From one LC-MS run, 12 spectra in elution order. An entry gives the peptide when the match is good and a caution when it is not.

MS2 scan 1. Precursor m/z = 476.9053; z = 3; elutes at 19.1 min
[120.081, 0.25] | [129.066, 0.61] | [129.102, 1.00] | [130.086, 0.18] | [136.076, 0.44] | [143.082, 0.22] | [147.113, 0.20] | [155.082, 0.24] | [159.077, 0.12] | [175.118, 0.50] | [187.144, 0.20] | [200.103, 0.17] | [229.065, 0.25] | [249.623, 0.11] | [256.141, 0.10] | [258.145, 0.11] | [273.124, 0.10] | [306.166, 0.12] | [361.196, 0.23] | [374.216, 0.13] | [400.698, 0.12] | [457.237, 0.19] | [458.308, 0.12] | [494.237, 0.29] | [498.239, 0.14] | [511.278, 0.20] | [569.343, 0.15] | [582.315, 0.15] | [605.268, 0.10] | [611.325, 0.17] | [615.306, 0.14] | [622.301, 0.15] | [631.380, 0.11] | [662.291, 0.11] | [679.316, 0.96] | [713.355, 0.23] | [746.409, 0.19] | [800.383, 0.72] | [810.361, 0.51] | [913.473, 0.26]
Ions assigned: {"y1": 175.118, "y4": 374.216, "y5": 511.278, "y5++": 256.141, "y6": 582.315, "y7": 713.355, "y8": 800.383, "y8++": 400.698, "y9": 913.473, "y9++": 457.237, "y13++": 615.306, "b2": 129.066, "b3": 200.103, "b7-H2O": 498.239, "b8-H2O": 611.325, "int(SA)": 159.077}
Assignment: AGAGSATLSMAHAGAR (likely, 75%)

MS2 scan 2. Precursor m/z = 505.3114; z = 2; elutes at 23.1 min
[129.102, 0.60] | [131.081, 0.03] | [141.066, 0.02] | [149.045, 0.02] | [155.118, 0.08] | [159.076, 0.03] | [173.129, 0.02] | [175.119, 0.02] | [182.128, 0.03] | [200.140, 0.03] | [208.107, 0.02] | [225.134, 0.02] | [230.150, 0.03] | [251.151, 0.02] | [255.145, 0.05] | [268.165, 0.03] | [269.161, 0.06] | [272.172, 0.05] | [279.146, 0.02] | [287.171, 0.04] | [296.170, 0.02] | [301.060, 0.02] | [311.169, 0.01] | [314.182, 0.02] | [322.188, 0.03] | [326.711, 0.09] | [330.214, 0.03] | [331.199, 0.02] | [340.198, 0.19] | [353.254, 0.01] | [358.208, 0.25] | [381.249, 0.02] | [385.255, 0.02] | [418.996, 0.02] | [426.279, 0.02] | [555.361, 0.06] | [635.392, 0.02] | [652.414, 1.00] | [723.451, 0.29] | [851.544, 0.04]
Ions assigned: {"y1": 175.119, "y2": 272.172, "y3": 385.255, "y5": 555.361, "y6": 652.414, "y6++": 326.711, "y7": 723.451, "y8": 851.544, "y8++": 426.279, "b2": 159.076, "b3": 287.171, "b4": 358.208, "y2-NH3": 255.145, "y6-NH3": 635.392, "b2-H2O": 141.066, "b3-H2O": 269.161, "b4-H2O": 340.198, "a2": 131.081, "a4": 330.214, "int(KA)": 200.140, "int(TK)": 230.150, "int(PGI)": 268.165, "int(PGII)": 381.249}
Assignment: GTKAPGIIPR (near certain, 99%)
Modified residues: none
Error: +0.2 ppm
Stretches of unproven order: G1-T2, G6-I7

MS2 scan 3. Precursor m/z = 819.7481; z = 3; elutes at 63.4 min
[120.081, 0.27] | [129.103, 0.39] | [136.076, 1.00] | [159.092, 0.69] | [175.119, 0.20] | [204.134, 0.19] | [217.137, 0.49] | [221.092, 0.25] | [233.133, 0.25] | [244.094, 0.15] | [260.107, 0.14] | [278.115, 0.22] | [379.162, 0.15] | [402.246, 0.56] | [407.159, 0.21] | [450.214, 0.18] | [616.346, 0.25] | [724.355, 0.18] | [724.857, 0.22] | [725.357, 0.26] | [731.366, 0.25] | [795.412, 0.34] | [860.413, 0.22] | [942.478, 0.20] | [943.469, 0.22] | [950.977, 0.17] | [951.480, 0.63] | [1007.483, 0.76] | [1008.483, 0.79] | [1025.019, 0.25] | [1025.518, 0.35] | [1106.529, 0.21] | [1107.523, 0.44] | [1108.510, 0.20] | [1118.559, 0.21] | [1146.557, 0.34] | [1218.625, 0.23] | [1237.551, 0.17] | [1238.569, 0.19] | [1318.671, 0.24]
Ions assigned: {"y2": 204.134, "y14": 1318.671, "y1-H2O": 129.103, "b22-NH3++": 1118.559, "b23-H2O++": 1146.557, "W immonium": 159.092}
Assignment: WN[Deamidated]TEALVSHVSTGGGASLELLEGK via the M+1 peak (toss-up, 50%); else EENPPEHQRLIFGGKHLENGR (long shot, 5%)

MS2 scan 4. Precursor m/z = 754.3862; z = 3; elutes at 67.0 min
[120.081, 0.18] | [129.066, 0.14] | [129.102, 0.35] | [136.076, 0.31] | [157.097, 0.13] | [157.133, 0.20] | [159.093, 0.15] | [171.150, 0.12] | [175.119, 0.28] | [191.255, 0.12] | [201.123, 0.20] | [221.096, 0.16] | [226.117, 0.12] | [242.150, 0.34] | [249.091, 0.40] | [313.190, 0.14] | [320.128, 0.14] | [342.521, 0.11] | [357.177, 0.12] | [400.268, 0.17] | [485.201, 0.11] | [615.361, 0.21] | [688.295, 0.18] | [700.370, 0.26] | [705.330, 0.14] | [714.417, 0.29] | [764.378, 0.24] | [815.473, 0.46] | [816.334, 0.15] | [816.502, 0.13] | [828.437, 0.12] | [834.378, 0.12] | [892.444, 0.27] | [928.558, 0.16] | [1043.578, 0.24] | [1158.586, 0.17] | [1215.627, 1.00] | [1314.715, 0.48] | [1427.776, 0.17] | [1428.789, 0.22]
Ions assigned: {"y1": 175.119, "y3": 400.268, "y5": 615.361, "y6": 714.417, "y7": 815.473, "y8": 928.558, "y9": 1043.578, "y11": 1215.627, "y12": 1314.715, "y13": 1427.776, "b2": 249.091, "b3": 320.128, "b8": 834.378, "b7-H2O": 688.295, "a2": 221.096, "int(AG)": 129.066, "int(VG-CO)": 129.102, "int(VG)": 157.097, "int(TV)": 201.123, "int(IQ)": 242.150, "int(N[Deamidated]IQ)": 357.177, "y13 13C": 1428.789}
Assignment: M[Oxidation]TAGTN[Deamidated]IQIVGDDLTVTNPKR (toss-up, 55%); else M[Oxidation]TAGTNIQ[Deamidated]IVGDDLTVTNPKR (long shot, 30%)

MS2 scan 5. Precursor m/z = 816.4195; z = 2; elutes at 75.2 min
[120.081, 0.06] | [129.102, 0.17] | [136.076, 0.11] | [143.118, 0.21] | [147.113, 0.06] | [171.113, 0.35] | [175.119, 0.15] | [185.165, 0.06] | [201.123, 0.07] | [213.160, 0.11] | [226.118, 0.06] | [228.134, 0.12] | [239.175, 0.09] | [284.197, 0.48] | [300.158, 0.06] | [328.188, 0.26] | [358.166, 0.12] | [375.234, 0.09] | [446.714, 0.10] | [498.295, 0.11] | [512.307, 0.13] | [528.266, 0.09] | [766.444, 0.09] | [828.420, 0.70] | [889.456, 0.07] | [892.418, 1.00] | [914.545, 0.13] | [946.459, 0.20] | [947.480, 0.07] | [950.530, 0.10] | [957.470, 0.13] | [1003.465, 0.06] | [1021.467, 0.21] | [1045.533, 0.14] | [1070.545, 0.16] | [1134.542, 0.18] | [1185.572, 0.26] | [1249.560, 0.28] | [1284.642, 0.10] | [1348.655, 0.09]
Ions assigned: none made
Assignment: no peptide assigned

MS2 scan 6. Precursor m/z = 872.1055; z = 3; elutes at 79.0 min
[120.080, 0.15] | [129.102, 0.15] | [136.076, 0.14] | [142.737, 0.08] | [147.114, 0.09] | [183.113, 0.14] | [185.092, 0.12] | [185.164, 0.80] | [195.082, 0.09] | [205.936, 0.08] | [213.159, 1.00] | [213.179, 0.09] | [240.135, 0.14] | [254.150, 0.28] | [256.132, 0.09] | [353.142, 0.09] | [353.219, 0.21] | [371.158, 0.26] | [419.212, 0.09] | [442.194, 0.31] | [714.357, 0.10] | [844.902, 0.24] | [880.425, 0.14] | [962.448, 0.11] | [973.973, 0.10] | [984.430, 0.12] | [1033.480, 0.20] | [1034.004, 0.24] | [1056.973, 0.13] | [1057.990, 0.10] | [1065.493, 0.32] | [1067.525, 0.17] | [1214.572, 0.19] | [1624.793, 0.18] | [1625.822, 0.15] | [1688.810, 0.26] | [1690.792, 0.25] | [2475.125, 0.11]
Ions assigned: {"y1": 147.114, "y9": 1067.525, "y10": 1214.572, "y14": 1688.810, "y14++": 844.902, "y15++": 880.425, "y19++": 1065.493, "b2": 213.159, "y1-H2O": 129.102, "y14-CH4SO": 1624.793, "y19-NH3++": 1056.973, "a2": 185.164, "int(PS)": 185.092, "int(PSAD)": 371.158, "int(PSADA)": 442.194, "F immonium": 120.080, "Y immonium": 136.076}
Assignment: VIISAPSADAPMFVM[Oxidation]GVNEEKYTK via the M+1 peak (very likely, 90%)
Modified residues: oxidation on M15
Stretches of unproven order: V1-I2, I3-A5, P6-D9, P11-V14, G16-T23

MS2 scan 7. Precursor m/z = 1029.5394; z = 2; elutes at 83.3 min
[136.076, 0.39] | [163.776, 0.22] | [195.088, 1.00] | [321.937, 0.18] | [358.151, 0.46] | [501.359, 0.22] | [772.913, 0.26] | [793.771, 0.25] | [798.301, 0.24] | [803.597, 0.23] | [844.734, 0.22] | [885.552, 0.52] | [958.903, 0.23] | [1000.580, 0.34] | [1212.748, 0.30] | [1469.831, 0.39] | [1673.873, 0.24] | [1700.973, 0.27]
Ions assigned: {"y8": 885.552, "y9": 1000.580, "y14": 1469.831, "b2": 195.088, "b3": 358.151, "Y immonium": 136.076}
Assignment: GHYTEGAELVDGVLDVVRK via the M+1 peak (very likely, 90%)
Modified residues: none
Stretches of unproven order: G1-H2, T4-E5, G6-V10, G12-K19

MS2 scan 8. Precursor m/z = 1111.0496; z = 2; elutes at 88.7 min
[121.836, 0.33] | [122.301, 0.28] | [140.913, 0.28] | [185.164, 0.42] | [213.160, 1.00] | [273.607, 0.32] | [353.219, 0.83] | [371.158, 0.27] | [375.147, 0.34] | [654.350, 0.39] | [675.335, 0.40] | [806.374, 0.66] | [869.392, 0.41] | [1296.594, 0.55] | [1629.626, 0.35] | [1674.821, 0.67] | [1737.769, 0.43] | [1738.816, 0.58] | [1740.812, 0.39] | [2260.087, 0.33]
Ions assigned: {"y6": 675.335, "y7": 806.374, "y11": 1296.594, "y16": 1737.769, "y16++": 869.392, "b2": 213.160, "a2": 185.164, "int(PSAD)": 371.158}
Assignment: VIISAPSADAPM[Oxidation]FVMGVNEEK (likely, 80%); else VIISAPSADAP[Oxidation]MFVMGVNEEK (long shot, 5%)

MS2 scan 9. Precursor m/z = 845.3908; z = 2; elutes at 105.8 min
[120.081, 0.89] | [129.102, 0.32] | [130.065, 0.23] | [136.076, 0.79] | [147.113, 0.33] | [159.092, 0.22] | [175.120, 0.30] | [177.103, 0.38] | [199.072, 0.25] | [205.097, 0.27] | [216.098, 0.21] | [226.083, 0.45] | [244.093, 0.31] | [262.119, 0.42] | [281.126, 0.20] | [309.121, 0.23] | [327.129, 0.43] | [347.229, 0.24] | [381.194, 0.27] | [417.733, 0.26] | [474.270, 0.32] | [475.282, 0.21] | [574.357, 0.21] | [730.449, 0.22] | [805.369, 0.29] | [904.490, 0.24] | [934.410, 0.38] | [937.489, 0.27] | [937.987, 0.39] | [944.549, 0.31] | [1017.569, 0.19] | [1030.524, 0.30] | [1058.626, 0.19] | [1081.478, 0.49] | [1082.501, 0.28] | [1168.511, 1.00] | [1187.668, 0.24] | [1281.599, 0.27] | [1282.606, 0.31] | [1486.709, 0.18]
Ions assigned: none made
Assignment: unknown

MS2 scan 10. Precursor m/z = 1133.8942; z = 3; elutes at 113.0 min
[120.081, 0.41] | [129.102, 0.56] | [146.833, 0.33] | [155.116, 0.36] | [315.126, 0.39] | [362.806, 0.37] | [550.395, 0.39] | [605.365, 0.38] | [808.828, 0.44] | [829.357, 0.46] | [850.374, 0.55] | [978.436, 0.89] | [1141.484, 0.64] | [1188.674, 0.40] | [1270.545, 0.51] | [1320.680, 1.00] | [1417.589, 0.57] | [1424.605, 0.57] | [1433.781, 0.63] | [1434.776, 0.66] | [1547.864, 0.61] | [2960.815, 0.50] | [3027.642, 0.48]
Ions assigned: {"y7": 850.374, "y9": 978.436, "y10": 1141.484, "y11": 1270.545, "y12": 1417.589, "b6": 605.365}
Assignment: LLGAHIIGPGAGELINEAALAM[Oxidation]EYGASC[Carbamidomethyl]EDIAR via the M+1 peak (toss-up, 45%); else LLGAHIIGP[Oxidation]GAGELINEAALAMEYGASC[Carbamidomethyl]EDIAR via the M+1 peak (long shot, 10%); else LLGAHIIGPGAGELIN[Deamidated]EAALAM[Oxidation]EYGASC[Carbamidomethyl]EDIAR (long shot, 5%)

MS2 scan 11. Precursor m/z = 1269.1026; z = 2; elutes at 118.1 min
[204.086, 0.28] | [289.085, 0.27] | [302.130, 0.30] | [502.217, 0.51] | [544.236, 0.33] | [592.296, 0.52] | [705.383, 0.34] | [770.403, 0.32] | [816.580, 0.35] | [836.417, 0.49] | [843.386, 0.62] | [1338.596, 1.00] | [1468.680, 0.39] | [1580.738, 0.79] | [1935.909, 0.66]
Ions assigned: {"y6": 592.296, "y7": 705.383, "y8": 836.417, "y13": 1338.596, "y15": 1580.738, "y19": 1935.909, "b5": 502.217, "b9": 843.386}
Assignment: AEVSDVGNAILEGADC[Carbamidomethyl]VMLSGETAK via the M+1 peak (very likely, 90%)
Modified residues: carbamidomethylation on C16
Stretches of unproven order: A1-D5, G7-A9, L11-E12, G13-V17, S20-K25

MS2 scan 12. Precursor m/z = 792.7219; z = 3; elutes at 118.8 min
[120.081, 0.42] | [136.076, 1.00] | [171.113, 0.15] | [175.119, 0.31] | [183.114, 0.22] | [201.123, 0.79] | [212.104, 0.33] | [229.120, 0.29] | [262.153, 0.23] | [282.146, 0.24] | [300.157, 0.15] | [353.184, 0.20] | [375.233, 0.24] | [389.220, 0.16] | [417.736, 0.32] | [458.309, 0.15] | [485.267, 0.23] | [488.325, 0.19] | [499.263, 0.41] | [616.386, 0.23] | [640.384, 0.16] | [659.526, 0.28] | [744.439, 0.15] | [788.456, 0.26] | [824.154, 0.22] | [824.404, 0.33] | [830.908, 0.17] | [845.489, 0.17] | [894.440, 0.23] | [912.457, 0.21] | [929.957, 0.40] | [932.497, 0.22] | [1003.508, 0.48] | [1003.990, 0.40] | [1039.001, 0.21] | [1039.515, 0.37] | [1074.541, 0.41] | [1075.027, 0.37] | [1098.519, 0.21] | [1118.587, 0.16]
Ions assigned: {"y1": 175.119, "y2": 262.153, "y3": 375.233, "y4": 488.325, "y5": 616.386, "y6": 744.439, "y7": 845.489, "y8": 932.497, "y10": 1118.587, "y16++": 894.440, "y17++": 929.957, "y18++": 1003.508, "y19++": 1039.001, "y20++": 1074.541, "b2": 229.120, "b3": 300.157, "b3-H2O": 282.146, "b4-H2O": 353.184, "a2": 201.123, "int(VA)": 171.113, "int(VAAF)": 389.220, "F immonium": 120.081}
Assignment: EVAAFAQFGSDLDASTQQLLSR, carrying a sodium ion in place of a proton (+21.982 Da) at an undetermined site (very likely, 90%)

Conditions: Peptides were produced with trypsin as the protease. Data were collected on Q Exactive HF.